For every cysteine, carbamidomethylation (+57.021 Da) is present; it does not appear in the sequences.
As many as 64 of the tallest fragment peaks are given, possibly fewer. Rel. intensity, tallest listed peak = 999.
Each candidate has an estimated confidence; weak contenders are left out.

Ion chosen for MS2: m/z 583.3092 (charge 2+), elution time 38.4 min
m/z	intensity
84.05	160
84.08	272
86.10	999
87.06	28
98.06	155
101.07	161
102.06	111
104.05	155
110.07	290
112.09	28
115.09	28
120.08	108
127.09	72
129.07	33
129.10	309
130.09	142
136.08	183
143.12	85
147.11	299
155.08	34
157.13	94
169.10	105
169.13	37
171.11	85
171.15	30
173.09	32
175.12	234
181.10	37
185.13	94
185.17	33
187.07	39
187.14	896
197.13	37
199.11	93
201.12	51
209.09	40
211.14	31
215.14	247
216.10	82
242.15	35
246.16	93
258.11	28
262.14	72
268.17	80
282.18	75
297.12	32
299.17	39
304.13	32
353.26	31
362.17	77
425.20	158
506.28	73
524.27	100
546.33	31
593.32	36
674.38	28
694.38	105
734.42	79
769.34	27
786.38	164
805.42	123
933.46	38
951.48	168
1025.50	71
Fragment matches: 84.05 [Imm-E-H2O], 84.08 [Imm-K-NH3], 86.10 [Imm-L/I], 101.07 [Imm-Q], 102.06 [Imm-E], 129.10 [y1-H2O], 130.09 [y1-NH3], 136.08 [Imm-Y], 143.12 [int(GL-CO)], 147.11 [y1], 171.11 [int(GL)], 187.14 [a2], 197.13 [b2-H2O], 215.14 [b2], 258.11 [int(EQ)], 262.14 [y2], 299.17 [int(QGL)], 425.20 [y3], 524.27 [y4], 694.38 [y6], 933.46 [y8-H2O], 951.48 [y8]
ID: TLEQGLVYDK
Confidence in the match: confident, 99%
Other candidates: none
Calculated mass: 1164.6027 Da | Precursor mass error: +1.0 ppm | Source protein: TPR domain protein (MXAN_3736, Q1D602) | Order taken from the database: T1-L2, E3-Q4, G5-L6

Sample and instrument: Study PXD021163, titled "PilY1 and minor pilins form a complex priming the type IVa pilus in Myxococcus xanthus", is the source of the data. The biological material was derived from Myxococcus xanthus DK 1622. The sample: strain: DK1622 derivative. Peptides were generated by digestion with trypsin. The instrument was Q Exactive.